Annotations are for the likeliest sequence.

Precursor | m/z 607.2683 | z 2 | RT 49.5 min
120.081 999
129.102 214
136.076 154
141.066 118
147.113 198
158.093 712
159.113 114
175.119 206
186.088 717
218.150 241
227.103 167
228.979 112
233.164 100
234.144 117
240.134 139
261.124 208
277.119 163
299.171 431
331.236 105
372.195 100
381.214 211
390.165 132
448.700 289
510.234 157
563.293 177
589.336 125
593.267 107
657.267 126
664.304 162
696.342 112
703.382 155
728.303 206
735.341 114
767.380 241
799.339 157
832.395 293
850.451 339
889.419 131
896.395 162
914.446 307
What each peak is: 120.081 -> F immonium, 136.076 -> Y immonium, 158.093 -> y1-NH3, 175.119 -> y1, 240.134 -> PAA internal, 261.124 -> b2, 448.700 -> y8++, 510.234 -> y4, 593.267 -> y5-CH4SO, 657.267 -> y5, 664.304 -> y6-CH4SO, 728.303 -> y6, 735.341 -> y7-CH4SO, 799.339 -> y7, 832.395 -> y8-CH4SO, 889.419 -> y9-CH4SO, 896.395 -> y8
Putative peptide: [+42.0106]-AFGPAAM[+15.9949]GYDR [confident, 99%]
Mods: acetylation on the N-terminus and oxidation on M7 | Calculated monoisotopic mass: 1212.5234 Da | Intensity explained: 48% | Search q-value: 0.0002 | Order not shown by the fragments: A1-F2, G8-D10

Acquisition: Recorded for this sample: organism: Metallosphaera javensis; material: whole cells; treatment: none (host monoculture). Digested with trypsin. Instrument: Orbitrap Exploris 480, HCD.